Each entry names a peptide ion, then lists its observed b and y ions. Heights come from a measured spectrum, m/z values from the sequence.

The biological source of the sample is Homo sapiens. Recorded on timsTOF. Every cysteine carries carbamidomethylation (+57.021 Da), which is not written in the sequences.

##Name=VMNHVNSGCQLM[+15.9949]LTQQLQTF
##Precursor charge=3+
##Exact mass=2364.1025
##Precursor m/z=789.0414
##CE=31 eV
m/z,Height,label
267.134,66,y2
395.193,40,y3
500.210,78,b9 2+
508.277,28,y4
564.240,65,b10 2+
581.286,26,b5
620.782,91,b11 2+
636.335,40,y5
694.299,57,b12 2+
695.329,46,b6
750.841,70,b13 2+
801.365,63,b14 2+
839.383,58,b8
865.441,49,y7
929.424,74,b16 2+
985.966,100,b17 2+
999.414,18,b9
1049.995,64,b18 2+
1100.519,49,b19 2+
1125.561,33,y9
1127.472,55,b10
1240.556,19,b11
1366.703,29,y11
1387.592,39,b12

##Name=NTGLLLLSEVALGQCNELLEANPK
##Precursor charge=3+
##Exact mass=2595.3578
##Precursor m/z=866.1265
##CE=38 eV
m/z,Height,label
244.166,49,y2
358.208,30,y3
386.203,64,b4
429.246,43,y4
499.287,74,b5
558.288,80,y5
594.290,30,y10 2+
612.372,48,b6
658.319,72,y11 2+
671.372,100,y6
725.456,49,b7
743.372,41,y13 2+
778.891,58,y14 2+
784.456,64,y7
812.488,85,b8
828.425,69,y15 2+
913.499,29,y8
941.530,32,b9
1027.542,54,y9
1040.599,44,b10
1049.546,52,y19 2+
1111.636,62,b11
1187.573,43,y10
1191.141,34,y22 2+
1224.720,38,b12
1281.741,23,b13
1315.631,20,y11
1372.653,6,y12
1409.800,28,b14
1485.737,35,y13
1556.774,40,y14

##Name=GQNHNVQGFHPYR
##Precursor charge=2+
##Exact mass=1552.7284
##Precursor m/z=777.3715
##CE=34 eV
m/z,Height,label
435.235,69,y3
437.189,100,b4
650.300,71,b6
719.362,78,y5
776.384,54,y6
778.359,90,b7
904.442,50,y7
982.449,41,b9
1003.511,85,y8
1119.508,82,b10
1254.613,42,y10

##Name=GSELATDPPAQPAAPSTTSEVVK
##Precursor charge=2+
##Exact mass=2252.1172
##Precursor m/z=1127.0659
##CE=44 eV
m/z,Height,label
345.250,67,y3
458.225,41,b5
674.299,62,b7
771.352,55,b8
939.442,42,b10
947.504,100,y9
1018.542,45,y10
1067.500,20,b11
1186.631,54,y12
1306.627,45,b14
1579.833,39,y16